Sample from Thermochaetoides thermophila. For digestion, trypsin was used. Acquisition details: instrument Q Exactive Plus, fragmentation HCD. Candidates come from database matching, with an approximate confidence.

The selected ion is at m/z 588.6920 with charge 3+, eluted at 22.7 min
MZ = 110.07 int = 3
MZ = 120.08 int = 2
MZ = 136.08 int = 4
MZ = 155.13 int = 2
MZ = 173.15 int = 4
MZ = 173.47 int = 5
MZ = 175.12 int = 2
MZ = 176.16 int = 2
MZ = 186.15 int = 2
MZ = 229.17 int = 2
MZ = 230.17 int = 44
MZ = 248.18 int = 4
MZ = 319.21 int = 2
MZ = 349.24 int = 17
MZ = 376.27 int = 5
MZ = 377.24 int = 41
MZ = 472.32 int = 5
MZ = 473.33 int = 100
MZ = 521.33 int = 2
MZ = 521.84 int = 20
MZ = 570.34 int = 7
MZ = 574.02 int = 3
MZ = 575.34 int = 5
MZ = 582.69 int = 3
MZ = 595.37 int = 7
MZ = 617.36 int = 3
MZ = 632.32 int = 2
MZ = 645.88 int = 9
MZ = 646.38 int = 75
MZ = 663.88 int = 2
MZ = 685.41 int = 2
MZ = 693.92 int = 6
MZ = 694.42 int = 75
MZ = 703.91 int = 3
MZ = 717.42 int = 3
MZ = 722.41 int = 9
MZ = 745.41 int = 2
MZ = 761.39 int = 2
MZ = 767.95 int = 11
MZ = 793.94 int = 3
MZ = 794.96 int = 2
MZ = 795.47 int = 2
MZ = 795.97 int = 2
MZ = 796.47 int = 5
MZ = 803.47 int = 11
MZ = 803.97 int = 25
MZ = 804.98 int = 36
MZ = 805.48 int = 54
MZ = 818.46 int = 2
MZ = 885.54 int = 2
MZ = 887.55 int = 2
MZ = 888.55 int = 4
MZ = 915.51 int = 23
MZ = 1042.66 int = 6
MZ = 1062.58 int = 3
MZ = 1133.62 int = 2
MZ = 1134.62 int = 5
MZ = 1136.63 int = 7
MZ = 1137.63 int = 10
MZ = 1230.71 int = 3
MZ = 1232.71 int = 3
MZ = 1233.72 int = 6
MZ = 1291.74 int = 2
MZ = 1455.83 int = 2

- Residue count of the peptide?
  Residue count: 9.

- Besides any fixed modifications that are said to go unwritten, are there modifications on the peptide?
  The answer is yes: a TMT 6/10/11-plex tag on the N-terminus, a TMT 6/10/11-plex tag on K6 and a TMT 6/10/11-plex tag on K9.

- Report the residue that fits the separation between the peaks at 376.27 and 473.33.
  For a gap of 97.06, the match is proline (P), with residue mass 97.05.

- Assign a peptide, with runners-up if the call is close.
  (tmt)-FPTFPK(tmt)DPK(tmt) (very high, 99%)

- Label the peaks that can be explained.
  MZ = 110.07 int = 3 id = n/a
MZ = 120.08 int = 2 id = imm. F
MZ = 136.08 int = 4 id = n/a
MZ = 155.13 int = 2 id = n/a
MZ = 173.15 int = 4 id = n/a
MZ = 173.47 int = 5 id = n/a
MZ = 175.12 int = 2 id = n/a
MZ = 176.16 int = 2 id = n/a
MZ = 186.15 int = 2 id = n/a
MZ = 229.17 int = 2 id = n/a
MZ = 230.17 int = 44 id = cleaved tag
MZ = 248.18 int = 4 id = n/a
MZ = 319.21 int = 2 id = n/a
MZ = 349.24 int = 17 id = a1+
MZ = 376.27 int = 5 id = y1+
MZ = 377.24 int = 41 id = b1+
MZ = 472.32 int = 5 id = n/a
MZ = 473.33 int = 100 id = y2+
MZ = 521.33 int = 2 id = n/a
MZ = 521.84 int = 20 id = y5++
MZ = 570.34 int = 7 id = y3-H2O+
MZ = 574.02 int = 3 id = n/a
MZ = 575.34 int = 5 id = b3+
MZ = 582.69 int = 3 id = p-H2O+++
MZ = 595.37 int = 7 id = y6++
MZ = 617.36 int = 3 id = n/a
MZ = 632.32 int = 2 id = n/a
MZ = 645.88 int = 9 id = n/a
MZ = 646.38 int = 75 id = b7++
MZ = 663.88 int = 2 id = n/a
MZ = 685.41 int = 2 id = y8-H2O++
MZ = 693.92 int = 6 id = n/a
MZ = 694.42 int = 75 id = y8++
MZ = 703.91 int = 3 id = n/a
MZ = 717.42 int = 3 id = int FPK(tmt)D
MZ = 722.41 int = 9 id = b4+
MZ = 745.41 int = 2 id = n/a
MZ = 761.39 int = 2 id = n/a
MZ = 767.95 int = 11 id = n/a
MZ = 793.94 int = 3 id = n/a
MZ = 794.96 int = 2 id = n/a
MZ = 795.47 int = 2 id = n/a
MZ = 795.97 int = 2 id = n/a
MZ = 796.47 int = 5 id = n/a
MZ = 803.47 int = 11 id = n/a
MZ = 803.97 int = 25 id = n/a
MZ = 804.98 int = 36 id = n/a
MZ = 805.48 int = 54 id = n/a
MZ = 818.46 int = 2 id = n/a
MZ = 885.54 int = 2 id = n/a
MZ = 887.55 int = 2 id = n/a
MZ = 888.55 int = 4 id = n/a
MZ = 915.51 int = 23 id = int PTFPK(tmt)D
MZ = 1042.66 int = 6 id = y5+
MZ = 1062.58 int = 3 id = n/a
MZ = 1133.62 int = 2 id = n/a
MZ = 1134.62 int = 5 id = n/a
MZ = 1136.63 int = 7 id = n/a
MZ = 1137.63 int = 10 id = n/a
MZ = 1230.71 int = 3 id = n/a
MZ = 1232.71 int = 3 id = n/a
MZ = 1233.72 int = 6 id = n/a
MZ = 1291.74 int = 2 id = b7+
MZ = 1455.83 int = 2 id = n/a

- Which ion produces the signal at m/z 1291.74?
  The peak at m/z 1291.74 is b7+: the first 7 residues (FPTFPKD), charge 1+.

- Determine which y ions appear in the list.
  y1, y2, y5, y6 and y8.

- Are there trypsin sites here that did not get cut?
  The number of missed sites is 1: after K6.

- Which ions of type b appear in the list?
  b1, b3, b4 and b7.